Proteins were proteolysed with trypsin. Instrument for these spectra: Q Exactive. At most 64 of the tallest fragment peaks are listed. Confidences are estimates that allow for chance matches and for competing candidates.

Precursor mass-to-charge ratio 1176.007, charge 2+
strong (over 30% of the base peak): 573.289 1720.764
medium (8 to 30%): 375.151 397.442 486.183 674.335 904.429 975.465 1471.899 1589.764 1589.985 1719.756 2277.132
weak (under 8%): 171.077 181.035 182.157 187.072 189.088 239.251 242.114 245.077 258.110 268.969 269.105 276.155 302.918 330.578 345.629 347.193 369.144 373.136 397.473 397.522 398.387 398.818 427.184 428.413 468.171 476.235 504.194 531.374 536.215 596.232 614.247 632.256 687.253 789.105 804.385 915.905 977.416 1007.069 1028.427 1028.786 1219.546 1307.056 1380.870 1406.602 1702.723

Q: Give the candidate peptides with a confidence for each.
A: TSADEQPTDSTDQATETPEAEK
Assignment confidence: near certain, 99%

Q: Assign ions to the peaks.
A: b2-H2O at 171.077, int. AD at 187.072, b2 at 189.088, b3-H2O at 242.114, int. DE at 245.077, int. EQ at 258.110, y2 at 276.155, y3 at 347.193, int. DEQ at 373.136, b4 at 375.151, int. PEAE at 427.184, y4 at 476.235, b5-H2O at 486.183, b5 at 504.194, y5 at 573.289, b6-H2O at 614.247, b6 at 632.256, y6 at 674.335, y8 at 904.429, y17-NH3²⁺ at 915.905, y9 at 975.465, y16-NH3 at 1702.723, y16 at 1719.756

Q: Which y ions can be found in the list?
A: y2, y3, y4, y5, y6, y8, y9 and y16.

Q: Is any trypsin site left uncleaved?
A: No, none.

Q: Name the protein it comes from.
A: WD40 repeat domain-containing protein (FUT82_12250, A0AAE6IVG8, Treponema phagedenis), residues 109 to 130 (not unique: other genes encoding it, 1).